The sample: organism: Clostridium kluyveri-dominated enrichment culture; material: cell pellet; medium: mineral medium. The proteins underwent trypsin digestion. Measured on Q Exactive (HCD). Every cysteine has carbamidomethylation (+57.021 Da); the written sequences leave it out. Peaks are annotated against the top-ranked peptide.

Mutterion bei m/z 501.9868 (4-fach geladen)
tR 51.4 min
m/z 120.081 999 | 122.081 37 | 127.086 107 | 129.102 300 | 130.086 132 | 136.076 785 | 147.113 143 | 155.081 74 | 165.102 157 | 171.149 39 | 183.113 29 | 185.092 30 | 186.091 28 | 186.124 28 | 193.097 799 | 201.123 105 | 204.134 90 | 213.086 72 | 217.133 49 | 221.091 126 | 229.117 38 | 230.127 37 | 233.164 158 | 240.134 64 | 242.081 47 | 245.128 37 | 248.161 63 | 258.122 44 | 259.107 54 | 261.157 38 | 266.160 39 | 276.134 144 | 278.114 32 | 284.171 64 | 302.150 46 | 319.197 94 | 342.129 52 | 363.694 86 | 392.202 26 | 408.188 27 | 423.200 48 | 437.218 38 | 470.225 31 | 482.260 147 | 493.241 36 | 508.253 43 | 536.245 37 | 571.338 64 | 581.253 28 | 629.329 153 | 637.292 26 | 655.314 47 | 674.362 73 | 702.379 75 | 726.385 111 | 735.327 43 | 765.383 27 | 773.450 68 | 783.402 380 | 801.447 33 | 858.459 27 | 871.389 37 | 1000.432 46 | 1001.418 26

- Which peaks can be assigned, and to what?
  147.113 y1, 284.171 y2, 655.314 y5, 871.389 y7, 1000.432 y8, 735.327 y12^2+, 276.134 b2, 423.200 b3, 129.102 y1-H2O, 130.086 y1-NH3, 266.160 y2-H2O, 258.122 b2-H2O, 259.107 b2-NH3, 342.129 internal PDE, 470.225 internal PDEK, 120.081 F immonium

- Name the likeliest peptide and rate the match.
  FQFIPDEKETDNQEHK
Confidence: high, 99%
Could also be: none